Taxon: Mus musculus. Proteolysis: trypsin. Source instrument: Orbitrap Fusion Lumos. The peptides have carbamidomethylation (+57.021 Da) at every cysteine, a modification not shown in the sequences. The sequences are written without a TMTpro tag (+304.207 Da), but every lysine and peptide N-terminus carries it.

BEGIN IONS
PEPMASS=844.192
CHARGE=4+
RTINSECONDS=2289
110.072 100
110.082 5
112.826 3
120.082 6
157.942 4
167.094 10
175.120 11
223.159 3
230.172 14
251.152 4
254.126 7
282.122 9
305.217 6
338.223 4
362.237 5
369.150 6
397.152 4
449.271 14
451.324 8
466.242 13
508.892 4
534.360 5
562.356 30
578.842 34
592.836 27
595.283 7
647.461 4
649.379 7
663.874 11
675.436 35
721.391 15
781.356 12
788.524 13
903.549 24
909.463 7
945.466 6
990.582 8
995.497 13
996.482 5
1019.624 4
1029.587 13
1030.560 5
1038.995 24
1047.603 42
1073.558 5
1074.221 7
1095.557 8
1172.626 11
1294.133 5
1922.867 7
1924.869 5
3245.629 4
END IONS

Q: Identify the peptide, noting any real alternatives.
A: GSIILDSGHLSTASSSDDLKGEEGSFR [99%]

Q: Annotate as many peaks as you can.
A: Imm-H 110.07; Imm-F 120.08; y1 175.12; int. HL-28 223.16; int. HL 251.15; int. SGH 282.12; cleaved tag 305.22; b1 362.24; int. DSGH 397.15; b2 449.27; y4 466.24; a3 534.36; b3 562.36; b9^2 592.84; y5 595.28; b10^2 649.38; y9^2 663.87; b4 675.44; y10^2 721.39; y7 781.36; b5 788.52; b6 903.55; y14^2 909.46; b7 990.58; y16^2 995.50; b8-18 1029.59; y17^2 1039.00; b8 1047.60; y18^2 1095.56